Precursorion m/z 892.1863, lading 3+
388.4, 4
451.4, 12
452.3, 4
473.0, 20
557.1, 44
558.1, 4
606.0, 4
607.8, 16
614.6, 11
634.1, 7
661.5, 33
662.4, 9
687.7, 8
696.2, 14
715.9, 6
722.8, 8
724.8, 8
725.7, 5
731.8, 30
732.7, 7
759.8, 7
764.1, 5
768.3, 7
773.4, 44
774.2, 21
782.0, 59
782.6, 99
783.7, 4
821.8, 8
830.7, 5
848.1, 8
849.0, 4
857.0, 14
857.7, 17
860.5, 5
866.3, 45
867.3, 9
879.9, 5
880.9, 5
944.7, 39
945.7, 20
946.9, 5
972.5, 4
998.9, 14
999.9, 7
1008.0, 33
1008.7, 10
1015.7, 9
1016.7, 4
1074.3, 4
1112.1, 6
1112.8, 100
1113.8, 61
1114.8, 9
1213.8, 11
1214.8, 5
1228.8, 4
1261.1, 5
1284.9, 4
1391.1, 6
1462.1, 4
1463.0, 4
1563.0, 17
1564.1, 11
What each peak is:
m/z 451.4: y1
m/z 944.7: y6
m/z 473.0: y6^2
m/z 1015.7: y7
m/z 557.1: y8^2
m/z 1213.8: y9
m/z 607.8: y9^2
m/z 1284.9: y10
m/z 724.8: y11^2
m/z 614.6: b8^2
m/z 696.2: b9^2
m/z 1462.1: b10
m/z 731.8: b10^2
m/z 1563.0: b11
m/z 782.0: b11^2
m/z 866.3: b13^2
m/z 634.1: y10-H2O^2
m/z 722.8: b10-H2O^2
m/z 821.8: b12-H2O^2
m/z 661.5: y3 or b3
m/z 998.9: b16-H2O^2 or y16-H2O^2
m/z 1008.0: y16^2 or b16^2
m/z 1112.8: y8 or b18^2
m/z 452.3: y1 13C
m/z 945.7: y6 13C
m/z 1016.7: y7 13C
m/z 1463.0: b10 13C
m/z 1564.1: b11 13C
Ranked matches:
- DLK(tmtpro)PENLLYATPAPDAPLK(tmtpro) (0.99)
Calculated mass: 2673.5238 Da
Share of listed intensity explained: 58%
Backbone bonds with an ion: 7 of 18
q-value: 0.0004
From protein: Calcium/calmodulin-dependent protein kinase type IV (CAMK4, Q16566)
Residues: 164-182
Organism: Homo sapiens
Residues whose order the peaks leave open: D1-L8, P14-L18

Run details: The sample originates from Homo sapiens. Human cancer cells treated with alkynylated stereoprobes; labelled proteins enriched and analysed by multiplexed chemoproteomic LC-MS/MS on Orbitrap Fusion/Eclipse. The sample: strain: Ramos; material: cells. The peptides come from proteins digested with trypsin. The data were collected using CID fragmentation. The fragment scans are low resolution (about ±0.5 m/z).